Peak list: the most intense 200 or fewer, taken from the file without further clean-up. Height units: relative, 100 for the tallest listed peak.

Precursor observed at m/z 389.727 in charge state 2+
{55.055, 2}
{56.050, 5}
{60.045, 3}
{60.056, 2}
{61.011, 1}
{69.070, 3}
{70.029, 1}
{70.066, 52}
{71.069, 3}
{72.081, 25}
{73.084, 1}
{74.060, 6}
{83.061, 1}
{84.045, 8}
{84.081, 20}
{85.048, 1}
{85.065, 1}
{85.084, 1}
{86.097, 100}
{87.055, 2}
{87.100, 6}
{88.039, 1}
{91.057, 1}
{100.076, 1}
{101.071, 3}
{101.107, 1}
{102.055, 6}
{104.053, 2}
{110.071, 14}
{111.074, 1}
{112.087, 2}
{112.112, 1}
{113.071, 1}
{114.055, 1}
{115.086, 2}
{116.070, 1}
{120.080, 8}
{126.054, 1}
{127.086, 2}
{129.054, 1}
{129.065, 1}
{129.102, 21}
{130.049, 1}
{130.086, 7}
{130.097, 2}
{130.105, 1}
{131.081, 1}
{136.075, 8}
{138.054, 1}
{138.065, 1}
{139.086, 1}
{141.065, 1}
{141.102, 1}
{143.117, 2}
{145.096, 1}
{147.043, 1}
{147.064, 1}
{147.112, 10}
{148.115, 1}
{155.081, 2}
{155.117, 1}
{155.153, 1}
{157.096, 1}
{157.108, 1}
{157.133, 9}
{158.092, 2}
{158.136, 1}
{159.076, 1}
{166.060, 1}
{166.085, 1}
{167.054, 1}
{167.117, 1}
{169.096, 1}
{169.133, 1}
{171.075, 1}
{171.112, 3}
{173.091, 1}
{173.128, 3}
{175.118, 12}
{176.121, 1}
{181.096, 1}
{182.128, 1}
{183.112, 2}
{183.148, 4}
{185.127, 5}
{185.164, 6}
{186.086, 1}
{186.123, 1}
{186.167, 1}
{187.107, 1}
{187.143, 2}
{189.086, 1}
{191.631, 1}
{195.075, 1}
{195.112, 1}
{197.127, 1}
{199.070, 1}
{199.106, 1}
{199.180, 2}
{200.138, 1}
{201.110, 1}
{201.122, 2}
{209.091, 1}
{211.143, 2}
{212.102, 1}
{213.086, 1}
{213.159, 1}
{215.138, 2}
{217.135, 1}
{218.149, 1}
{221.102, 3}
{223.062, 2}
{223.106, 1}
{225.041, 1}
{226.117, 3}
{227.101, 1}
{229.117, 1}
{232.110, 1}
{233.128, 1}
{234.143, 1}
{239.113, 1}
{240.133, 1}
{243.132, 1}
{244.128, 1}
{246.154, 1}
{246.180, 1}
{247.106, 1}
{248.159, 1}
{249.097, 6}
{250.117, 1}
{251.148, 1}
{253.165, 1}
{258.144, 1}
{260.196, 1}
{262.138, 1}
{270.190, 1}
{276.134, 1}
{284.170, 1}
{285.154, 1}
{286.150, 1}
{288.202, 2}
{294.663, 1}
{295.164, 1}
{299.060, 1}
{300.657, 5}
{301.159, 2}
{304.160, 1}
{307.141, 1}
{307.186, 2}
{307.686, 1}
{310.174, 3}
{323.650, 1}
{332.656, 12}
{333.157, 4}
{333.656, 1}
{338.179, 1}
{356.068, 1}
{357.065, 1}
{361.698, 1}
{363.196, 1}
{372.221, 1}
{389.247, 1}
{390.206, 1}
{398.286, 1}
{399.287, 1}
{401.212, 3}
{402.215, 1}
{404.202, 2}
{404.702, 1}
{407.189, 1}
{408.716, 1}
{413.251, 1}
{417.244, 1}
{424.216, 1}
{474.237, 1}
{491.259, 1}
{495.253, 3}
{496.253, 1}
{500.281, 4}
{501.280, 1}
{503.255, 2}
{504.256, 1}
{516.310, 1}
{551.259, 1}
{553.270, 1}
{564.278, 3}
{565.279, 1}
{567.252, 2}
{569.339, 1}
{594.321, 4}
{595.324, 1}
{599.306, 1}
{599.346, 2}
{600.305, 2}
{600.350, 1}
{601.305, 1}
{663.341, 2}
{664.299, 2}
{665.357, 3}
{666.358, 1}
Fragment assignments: 72.081: imm V; 73.084: imm V isotope; 84.081: imm K-NH3; 85.084: imm K-NH3 isotope; 86.097: imm L/I; 87.055: imm N; 87.100: imm L/I isotope; 101.107: imm K; 129.102: y1-H2O; 130.086: y1-NH3; 136.075: imm Y; 147.112: y1; 148.115: y1 isotope; 157.133: a2; 158.136: a2 isotope; 167.117: b2-H2O; 185.127: b2; 285.154: VAN internal; 310.174: y2; 407.189: y3-NH3; 424.216: y3; 495.253: y4; 496.253: y4 isotope; 594.321: y5; 595.324: y5 isotope; 665.357: y6; 666.358: y6 isotope
Match: LAVANYK (0.99)
Mods: none; Calculated monoisotopic mass: 777.4385 Da; Share of listed intensity explained: 41%; Cleavages seen: 6 of 6; Source protein: Kinesin family member 13B (KIF13B, A0A671XLT9); Position in protein: 194-200

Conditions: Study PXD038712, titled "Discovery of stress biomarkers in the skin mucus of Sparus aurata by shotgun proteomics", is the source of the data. This sample is of Sparus aurata origin. Sample conditions: material: skin mucus; treatment: hypoxia. The protease here was trypsin. Run on Q Exactive.